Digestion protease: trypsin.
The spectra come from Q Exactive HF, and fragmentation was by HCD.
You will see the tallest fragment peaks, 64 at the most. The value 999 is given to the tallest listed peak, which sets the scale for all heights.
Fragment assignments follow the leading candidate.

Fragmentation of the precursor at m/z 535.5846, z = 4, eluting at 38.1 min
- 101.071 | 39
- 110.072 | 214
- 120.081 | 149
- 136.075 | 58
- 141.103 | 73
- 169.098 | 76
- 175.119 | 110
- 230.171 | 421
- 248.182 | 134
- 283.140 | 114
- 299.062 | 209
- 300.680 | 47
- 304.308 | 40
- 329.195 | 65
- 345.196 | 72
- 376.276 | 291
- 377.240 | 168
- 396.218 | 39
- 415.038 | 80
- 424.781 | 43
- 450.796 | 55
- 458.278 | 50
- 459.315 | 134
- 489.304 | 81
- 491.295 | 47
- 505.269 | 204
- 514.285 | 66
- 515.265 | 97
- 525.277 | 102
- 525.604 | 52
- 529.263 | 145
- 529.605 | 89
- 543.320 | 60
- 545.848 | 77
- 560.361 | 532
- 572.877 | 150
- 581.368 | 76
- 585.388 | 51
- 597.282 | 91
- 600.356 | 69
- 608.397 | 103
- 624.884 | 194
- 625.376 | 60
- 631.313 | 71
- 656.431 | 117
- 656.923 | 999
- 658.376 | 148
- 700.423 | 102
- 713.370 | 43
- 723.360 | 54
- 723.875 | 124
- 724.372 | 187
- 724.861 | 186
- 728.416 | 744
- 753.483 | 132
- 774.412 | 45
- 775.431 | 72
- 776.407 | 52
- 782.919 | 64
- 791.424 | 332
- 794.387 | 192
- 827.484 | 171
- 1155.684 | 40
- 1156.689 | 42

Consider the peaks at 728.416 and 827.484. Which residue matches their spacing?
The separation is 99.068, consistent with valine (V) at residue mass 99.068.

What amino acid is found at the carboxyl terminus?
The residue is lysine (K).

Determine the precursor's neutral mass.
2138.309 Da, i.e. (m/z − 1.00728) × 4.

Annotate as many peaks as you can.
230.17  tag ion
283.14  int. PAN
345.20  b1
376.28  y1
450.80  y4-NH3 2+
458.28  b2
459.32  y4 2+
560.36  y3
572.88  y6 2+
600.36  b4
608.40  y7 2+
656.43  int. ANLK[TMT6plex]
656.92  y8 2+
700.42  a6
728.42  b6
753.48  int. PANLK[TMT6plex]
827.48  b7

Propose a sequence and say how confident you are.
[TMT6plex]-DLAAGAVPANLK[TMT6plex]PSK[TMT6plex], secure, 99%

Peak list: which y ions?
y1, y3, y4, y6, y7 and y8.

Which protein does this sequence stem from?
Microtubule-associated protein 1A (Map1a, P34926), residues 298 to 312 (other genes whose proteins hold it: 2).